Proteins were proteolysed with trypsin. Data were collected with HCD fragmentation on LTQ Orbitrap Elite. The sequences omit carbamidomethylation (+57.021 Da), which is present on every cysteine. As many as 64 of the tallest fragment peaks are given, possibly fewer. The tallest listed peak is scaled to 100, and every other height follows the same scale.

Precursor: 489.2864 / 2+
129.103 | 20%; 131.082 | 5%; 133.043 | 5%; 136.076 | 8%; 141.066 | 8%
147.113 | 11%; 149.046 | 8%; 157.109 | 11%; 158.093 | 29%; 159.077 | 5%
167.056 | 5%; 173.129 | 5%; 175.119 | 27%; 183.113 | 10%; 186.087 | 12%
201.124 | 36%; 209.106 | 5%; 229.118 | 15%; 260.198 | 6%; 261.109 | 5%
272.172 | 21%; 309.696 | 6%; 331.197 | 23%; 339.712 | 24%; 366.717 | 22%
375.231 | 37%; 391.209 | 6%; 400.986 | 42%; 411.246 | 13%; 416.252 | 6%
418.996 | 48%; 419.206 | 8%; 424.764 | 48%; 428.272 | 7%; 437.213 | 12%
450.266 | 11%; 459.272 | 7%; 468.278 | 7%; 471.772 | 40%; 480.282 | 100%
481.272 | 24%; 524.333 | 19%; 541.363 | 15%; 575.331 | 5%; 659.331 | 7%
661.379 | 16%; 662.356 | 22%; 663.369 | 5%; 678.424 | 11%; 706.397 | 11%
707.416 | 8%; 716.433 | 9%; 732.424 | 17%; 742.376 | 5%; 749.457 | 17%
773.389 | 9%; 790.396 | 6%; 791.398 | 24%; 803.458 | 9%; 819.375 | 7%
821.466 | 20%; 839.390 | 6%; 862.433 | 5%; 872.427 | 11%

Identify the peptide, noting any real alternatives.
  EVAHLRPR - very high, 99%

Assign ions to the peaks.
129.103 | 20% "?"; 131.082 | 5% "?"; 133.043 | 5% "?"; 136.076 | 8% "?"; 141.066 | 8% "?"
147.113 | 11% "?"; 149.046 | 8% "?"; 157.109 | 11% "y1-H2O"; 158.093 | 29% "y1-NH3"; 159.077 | 5% "?"
167.056 | 5% "?"; 173.129 | 5% "?"; 175.119 | 27% "y1"; 183.113 | 10% "?"; 186.087 | 12% "?"
201.124 | 36% "a2"; 209.106 | 5% "int. AH"; 229.118 | 15% "b2"; 260.198 | 6% "?"; 261.109 | 5% "?"
272.172 | 21% "y2"; 309.696 | 6% "?"; 331.197 | 23% "y5-NH3(2+)"; 339.712 | 24% "y5(2+)"; 366.717 | 22% "y6-NH3(2+)"
375.231 | 37% "y6(2+)"; 391.209 | 6% "?"; 400.986 | 42% "?"; 411.246 | 13% "y3-NH3"; 416.252 | 6% "y7-NH3(2+)"
418.996 | 48% "?"; 419.206 | 8% "b4-H2O"; 424.764 | 48% "y7(2+)"; 428.272 | 7% "y3"; 437.213 | 12% "b4"
450.266 | 11% "?"; 459.272 | 7% "?"; 468.278 | 7% "?"; 471.772 | 40% "?"; 480.282 | 100% "prec-H2O(2+)"
481.272 | 24% "?"; 524.333 | 19% "y4-NH3"; 541.363 | 15% "y4"; 575.331 | 5% "?"; 659.331 | 7% "?"
661.379 | 16% "y5-NH3"; 662.356 | 22% "?"; 663.369 | 5% "?"; 678.424 | 11% "y5"; 706.397 | 11% "b6"
707.416 | 8% "?"; 716.433 | 9% "?"; 732.424 | 17% "y6-NH3"; 742.376 | 5% "?"; 749.457 | 17% "y6"
773.389 | 9% "?"; 790.396 | 6% "?"; 791.398 | 24% "?"; 803.458 | 9% "b7"; 819.375 | 7% "?"
821.466 | 20% "?"; 839.390 | 6% "?"; 862.433 | 5% "?"; 872.427 | 11% "?"

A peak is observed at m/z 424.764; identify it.
m/z 424.764 is y7(2+): the last 7 residues (VAHLRPR), charge 2+.

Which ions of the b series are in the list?
b2, b4, b6 and b7.

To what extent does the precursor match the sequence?
Calculated m/z: 489.2856; error: +1.6 ppm.

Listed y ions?
y1, y2, y3, y4, y5, y6 and y7.